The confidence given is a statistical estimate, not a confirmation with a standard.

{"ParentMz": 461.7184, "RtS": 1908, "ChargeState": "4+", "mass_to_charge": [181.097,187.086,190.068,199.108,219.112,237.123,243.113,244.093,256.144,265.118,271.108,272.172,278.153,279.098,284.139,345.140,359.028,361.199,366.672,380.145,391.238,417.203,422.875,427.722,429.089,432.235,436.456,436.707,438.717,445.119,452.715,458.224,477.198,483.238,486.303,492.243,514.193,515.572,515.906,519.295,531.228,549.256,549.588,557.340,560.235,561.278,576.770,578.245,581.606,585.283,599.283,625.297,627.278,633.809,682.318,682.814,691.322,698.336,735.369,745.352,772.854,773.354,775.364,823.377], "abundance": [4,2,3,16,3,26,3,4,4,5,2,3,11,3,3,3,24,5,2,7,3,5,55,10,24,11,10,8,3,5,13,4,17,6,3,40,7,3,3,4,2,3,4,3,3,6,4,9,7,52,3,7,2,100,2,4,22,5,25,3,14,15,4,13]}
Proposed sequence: TPTYDPWERHEAWR
Estimated confidence: 99%
Competing matches: nothing close
Mods: none; Elemental formula: C84H114N24O24; Error: +0.4 ppm; Explained intensity: 75%; Bonds covered: 12 of 13; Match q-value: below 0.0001; Protein's organism: Chaetomium thermophilum; Observed mass: 1842.844 Da
Assignments:
m/z 633.809: y9++
m/z 422.875: y9+++
m/z 585.283: y8++
m/z 492.243: y7++
m/z 237.123: internal TY-CO
m/z 691.322: y10++
m/z 477.198: internal PTYD
m/z 199.108: b2
m/z 773.354: y11++ iso1
m/z 772.854: y11++
m/z 823.377: y12++
m/z 432.235: y3
m/z 436.456: y13++++
m/z 427.722: y6++
m/z 578.245: b5
m/z 436.707: y13++++ iso1
m/z 625.297: y9-NH3++
m/z 581.606: y13+++
m/z 380.145: internal TYD
m/z 561.278: y4
m/z 483.238: y7-H2O++
m/z 265.118: internal TY
m/z 698.336: y5
m/z 361.199: y2
m/z 549.588: y12+++ iso1
m/z 682.814: y10-NH3++
m/z 576.770: y8-NH3++
m/z 181.097: b2-H2O
m/z 256.144: internal PW-CO
m/z 515.906: y11+++ iso1
m/z 279.098: internal YD
m/z 560.235: b5-H2O
m/z 284.139: internal PW
m/z 515.572: y11+++
m/z 549.256: y12+++
m/z 682.318: y10-H2O++

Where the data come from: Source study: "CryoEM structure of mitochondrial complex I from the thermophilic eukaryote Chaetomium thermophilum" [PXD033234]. Organism: Thermochaetoides thermophila. Experimental condition: material: purified mitochondrial complex I. The sample was digested using trypsin. Fragmentation by HCD; spectra measured on Orbitrap Fusion Lumos.